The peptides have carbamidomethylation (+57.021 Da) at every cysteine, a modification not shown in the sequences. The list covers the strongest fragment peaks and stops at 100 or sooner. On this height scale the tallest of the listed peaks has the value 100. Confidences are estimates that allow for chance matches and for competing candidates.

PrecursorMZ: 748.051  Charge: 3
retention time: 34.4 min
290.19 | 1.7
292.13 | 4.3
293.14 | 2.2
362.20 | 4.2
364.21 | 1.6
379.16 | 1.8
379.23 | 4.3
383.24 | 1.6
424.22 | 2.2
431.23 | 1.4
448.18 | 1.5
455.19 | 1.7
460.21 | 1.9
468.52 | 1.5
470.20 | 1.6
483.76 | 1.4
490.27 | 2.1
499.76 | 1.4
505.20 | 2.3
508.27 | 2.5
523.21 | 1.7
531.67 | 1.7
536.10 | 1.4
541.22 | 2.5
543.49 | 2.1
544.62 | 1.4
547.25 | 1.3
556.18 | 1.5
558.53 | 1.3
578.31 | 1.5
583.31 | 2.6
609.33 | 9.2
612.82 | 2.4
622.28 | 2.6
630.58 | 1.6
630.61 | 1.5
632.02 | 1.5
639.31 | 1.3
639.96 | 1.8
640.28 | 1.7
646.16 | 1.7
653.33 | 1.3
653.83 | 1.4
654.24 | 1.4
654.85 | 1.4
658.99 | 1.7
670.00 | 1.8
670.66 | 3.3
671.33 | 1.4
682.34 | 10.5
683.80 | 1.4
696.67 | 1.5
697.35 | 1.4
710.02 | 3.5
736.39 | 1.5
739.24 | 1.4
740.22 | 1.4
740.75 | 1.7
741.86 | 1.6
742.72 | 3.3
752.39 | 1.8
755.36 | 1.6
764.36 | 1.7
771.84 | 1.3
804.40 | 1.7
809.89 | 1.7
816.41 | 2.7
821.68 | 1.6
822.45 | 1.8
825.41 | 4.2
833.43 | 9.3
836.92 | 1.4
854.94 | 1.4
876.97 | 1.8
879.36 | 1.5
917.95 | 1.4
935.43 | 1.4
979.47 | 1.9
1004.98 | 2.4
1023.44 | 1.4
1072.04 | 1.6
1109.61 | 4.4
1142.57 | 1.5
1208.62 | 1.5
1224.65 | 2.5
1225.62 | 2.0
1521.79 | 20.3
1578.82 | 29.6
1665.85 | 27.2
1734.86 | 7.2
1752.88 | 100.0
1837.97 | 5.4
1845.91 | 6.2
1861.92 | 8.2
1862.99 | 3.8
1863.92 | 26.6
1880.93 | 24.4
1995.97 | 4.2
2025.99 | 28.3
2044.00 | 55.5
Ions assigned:
292.13: int. YQ
362.20: b3
379.16: int. YQS
383.24: y3
490.27: b4
609.33: y5
612.82: y11++
752.39: y14-H2O++
822.45: y7
833.43: y16++
1072.04: y20++
1109.61: y10
1224.65: y11
1521.79: y14
1578.82: y15
1665.85: y16
1734.86: y17-H2O
1752.88: y17
1863.92: y18-NH3
1880.93: y18
2025.99: y19-H2O
2044.00: y19
Peptide call: VVYQSSGPTVDLSSGRPEHVK (confidence 0.99)
Modifications: none
Formula: C97H156N28O33
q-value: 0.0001

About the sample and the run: Protein digestion was performed with trypsin. Acquired on timsTOF Pro.